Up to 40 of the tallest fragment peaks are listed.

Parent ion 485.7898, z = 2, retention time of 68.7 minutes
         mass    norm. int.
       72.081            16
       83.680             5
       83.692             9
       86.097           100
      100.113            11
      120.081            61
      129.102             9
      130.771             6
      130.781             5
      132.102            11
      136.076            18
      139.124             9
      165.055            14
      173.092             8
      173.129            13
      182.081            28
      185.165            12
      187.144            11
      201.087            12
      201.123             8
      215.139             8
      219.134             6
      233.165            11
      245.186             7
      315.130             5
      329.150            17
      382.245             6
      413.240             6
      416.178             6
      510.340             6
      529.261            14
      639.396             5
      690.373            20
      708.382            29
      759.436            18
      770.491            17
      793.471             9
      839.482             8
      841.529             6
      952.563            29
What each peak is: y1 at 132.102, y2 at 245.186, y3 at 382.245, y4 at 510.340, y6 at 770.491, y7 at 841.529, b2 at 201.087, b7 at 839.482, b6-H2O at 708.382, a2 at 173.092, immonium L/I at 86.097, immonium F at 120.081
Ranking:
1. EALFKHIL [leaning, 65%]
2. EAFLKHIL [doubtful, 20%]

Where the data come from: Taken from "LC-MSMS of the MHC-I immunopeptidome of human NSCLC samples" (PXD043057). The analysed material came from Homo sapiens. Keep in mind that nobody digested this sample with a protease before measuring it. The peptides were measured on orbitrap.